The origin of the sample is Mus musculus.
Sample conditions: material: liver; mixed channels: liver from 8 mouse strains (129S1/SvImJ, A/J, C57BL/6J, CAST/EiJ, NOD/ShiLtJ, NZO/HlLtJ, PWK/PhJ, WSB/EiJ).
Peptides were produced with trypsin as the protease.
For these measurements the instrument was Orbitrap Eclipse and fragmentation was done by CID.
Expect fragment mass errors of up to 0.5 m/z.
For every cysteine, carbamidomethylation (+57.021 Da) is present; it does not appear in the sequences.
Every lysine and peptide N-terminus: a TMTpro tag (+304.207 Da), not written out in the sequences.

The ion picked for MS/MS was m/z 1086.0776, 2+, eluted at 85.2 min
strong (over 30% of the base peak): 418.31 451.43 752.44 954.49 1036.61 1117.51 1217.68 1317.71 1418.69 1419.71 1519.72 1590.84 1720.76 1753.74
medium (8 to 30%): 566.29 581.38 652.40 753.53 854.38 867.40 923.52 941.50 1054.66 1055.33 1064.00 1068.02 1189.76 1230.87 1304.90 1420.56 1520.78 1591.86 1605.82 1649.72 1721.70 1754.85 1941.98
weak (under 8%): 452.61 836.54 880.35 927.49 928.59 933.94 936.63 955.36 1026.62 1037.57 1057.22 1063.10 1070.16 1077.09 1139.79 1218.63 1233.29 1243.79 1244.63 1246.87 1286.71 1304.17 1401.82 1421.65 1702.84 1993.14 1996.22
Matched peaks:
y1 +K: 451.43
y2 +D: 566.29
y3 +W: 752.44
y4 +D: 867.40
y5 +S: 954.49
y6 +Y: 1117.51
y8 +SL: 1317.71
y9 +T: 1418.69
y10 +T: 1519.72
y11 +A: 1590.84
y12 +Y: 1753.74
b1 +L: 418.31
b2 +Y: 581.38
b3 +A: 652.40
b5 +TT: 854.38
b6 +S: 941.50
b7 +L: 1054.66
b8 +Y: 1217.68
b9 +S: 1304.90
b10 +D: 1419.71
b11 +W: 1605.82
b12 +D: 1720.76
y5-H2O: 936.63
b5-H2O: 836.54
b6-H2O: 923.52
b7-H2O: 1036.61
b9-H2O: 1286.71
b12-H2O: 1702.84
a7: 1026.62
a8: 1189.76
precursor-H2O++: 1077.09
y1 isotope: 452.61
y5 isotope: 955.36
b7-H2O isotope: 1037.57
b8 isotope: 1218.63
b10 isotope: 1420.56
y10 isotope: 1520.78
y11 isotope: 1591.86
b12 isotope: 1721.70
y12 isotope: 1754.85
Sequence: LYATTSLYSDWDK
Match probability: 99%
PTMs: only the fixed ones
Elemental formula: C88[13C]14H153N17[15N]4O30
Matched intensity: 83%
Bonds covered: 12 of 12
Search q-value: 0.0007
From protein: Selenium-binding protein 2 (Selenbp2, Q63836)
Location: 399-411
Measured neutral mass: 2170.141 Da
Residues the ladder does not order: none